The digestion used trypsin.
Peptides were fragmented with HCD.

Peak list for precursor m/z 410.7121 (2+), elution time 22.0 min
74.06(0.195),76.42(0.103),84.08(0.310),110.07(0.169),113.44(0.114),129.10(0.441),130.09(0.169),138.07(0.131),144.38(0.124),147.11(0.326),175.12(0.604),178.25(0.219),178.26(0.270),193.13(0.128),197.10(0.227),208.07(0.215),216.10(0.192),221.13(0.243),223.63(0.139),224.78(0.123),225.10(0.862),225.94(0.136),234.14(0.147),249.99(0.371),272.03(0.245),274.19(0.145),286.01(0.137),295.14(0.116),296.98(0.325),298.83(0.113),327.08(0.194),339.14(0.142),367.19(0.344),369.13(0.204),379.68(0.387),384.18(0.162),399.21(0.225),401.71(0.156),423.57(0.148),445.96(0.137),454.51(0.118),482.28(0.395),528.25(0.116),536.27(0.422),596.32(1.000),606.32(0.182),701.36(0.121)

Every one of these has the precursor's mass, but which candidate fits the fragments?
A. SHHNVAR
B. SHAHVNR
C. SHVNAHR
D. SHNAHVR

D; SHNAHVR.

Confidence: 0.95
Peak assignments: 596.32 = y(5)+, 225.10 = b(2)+, 175.12 = y(1)+, 482.28 = y(4)+, 367.19 = y(6)++, 197.10 = a(2)+, 110.07 = imm H, 401.71 = prec-H2O++, 274.19 = y(2)+, 339.14 = b(3)+